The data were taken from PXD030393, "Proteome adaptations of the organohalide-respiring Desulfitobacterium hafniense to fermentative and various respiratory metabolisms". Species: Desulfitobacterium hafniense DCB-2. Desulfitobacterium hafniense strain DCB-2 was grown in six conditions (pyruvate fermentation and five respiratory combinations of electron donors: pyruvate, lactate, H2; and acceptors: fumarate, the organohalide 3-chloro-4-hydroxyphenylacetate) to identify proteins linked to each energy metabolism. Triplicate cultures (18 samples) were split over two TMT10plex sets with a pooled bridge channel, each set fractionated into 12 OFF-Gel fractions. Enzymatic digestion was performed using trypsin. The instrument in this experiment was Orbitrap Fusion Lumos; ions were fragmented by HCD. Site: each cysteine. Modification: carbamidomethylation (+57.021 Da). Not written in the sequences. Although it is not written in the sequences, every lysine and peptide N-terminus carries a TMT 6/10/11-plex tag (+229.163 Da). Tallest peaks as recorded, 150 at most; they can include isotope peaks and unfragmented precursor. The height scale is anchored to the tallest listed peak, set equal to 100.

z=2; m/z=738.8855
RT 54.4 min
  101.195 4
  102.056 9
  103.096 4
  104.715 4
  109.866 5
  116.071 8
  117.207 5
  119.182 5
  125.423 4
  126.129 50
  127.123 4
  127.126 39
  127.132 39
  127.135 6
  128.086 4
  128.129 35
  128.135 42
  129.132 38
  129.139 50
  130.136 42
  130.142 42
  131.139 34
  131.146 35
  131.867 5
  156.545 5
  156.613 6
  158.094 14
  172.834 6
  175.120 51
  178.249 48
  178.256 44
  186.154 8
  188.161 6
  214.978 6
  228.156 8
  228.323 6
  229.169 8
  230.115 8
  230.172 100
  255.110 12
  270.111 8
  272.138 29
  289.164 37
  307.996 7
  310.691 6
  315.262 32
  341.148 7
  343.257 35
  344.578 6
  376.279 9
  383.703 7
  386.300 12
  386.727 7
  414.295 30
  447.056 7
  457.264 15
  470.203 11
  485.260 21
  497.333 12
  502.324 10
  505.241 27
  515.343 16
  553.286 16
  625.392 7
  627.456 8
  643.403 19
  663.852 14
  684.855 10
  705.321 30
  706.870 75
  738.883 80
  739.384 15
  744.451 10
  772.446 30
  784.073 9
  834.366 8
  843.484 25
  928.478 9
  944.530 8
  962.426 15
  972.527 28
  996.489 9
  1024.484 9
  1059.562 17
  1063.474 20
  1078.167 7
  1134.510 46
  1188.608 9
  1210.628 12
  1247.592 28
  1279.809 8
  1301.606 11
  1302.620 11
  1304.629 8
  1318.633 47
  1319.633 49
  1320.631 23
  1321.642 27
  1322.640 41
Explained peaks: 175.120 (y1 +R) | 289.164 (y2 +N) | 505.241 (y4 +SE) | 705.321 (y6 +AE) | 834.366 (y7 +E) | 962.426 (y8 +Q) | 1063.474 (y9 +T) | 1134.510 (y10 +A) | 343.257 (b1 +L) | 414.295 (b2 +A) | 515.343 (b3 +T) | 643.403 (b4 +Q) | 772.446 (b5 +E) | 843.484 (b6 +A) | 972.527 (b7 +E) | 1059.562 (b8 +S) | 1188.608 (b9 +E) | 158.094 (y1-NH3) | 272.138 (y2-NH3) | 497.333 (b3-H2O) | 625.392 (b4-H2O) | 315.262 (a1) | 386.300 (a2) | 744.451 (a5) | 944.530 (a7) | 738.883 (prec^2+) | 102.056 (immonium E) | 230.172 (tag ion) | 126.129 (reporter) | 127.123 (reporter) | 127.126 (reporter) | 127.132 (reporter) | 127.135 (reporter) | 128.129 (reporter) | 128.135 (reporter) | 129.132 (reporter) | 129.139 (reporter) | 130.136 (reporter) | 130.142 (reporter) | 131.139 (reporter) | 131.146 (reporter) | 739.384 (prec^2+ 13C)
Matches:
1. LATQEAESENR | very strong
Mods: only the fixed ones
Elemental formula: C57[13C]4H102N17[15N]O24
Calculated monoisotopic mass: 1475.7419 Da
Error: +9.9 ppm
Intensity explained: 61%
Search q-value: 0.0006
Source protein: ATPase (Dhaf_4501, B8FWK4)
Residues: 53-63
Order not shown by the fragments: none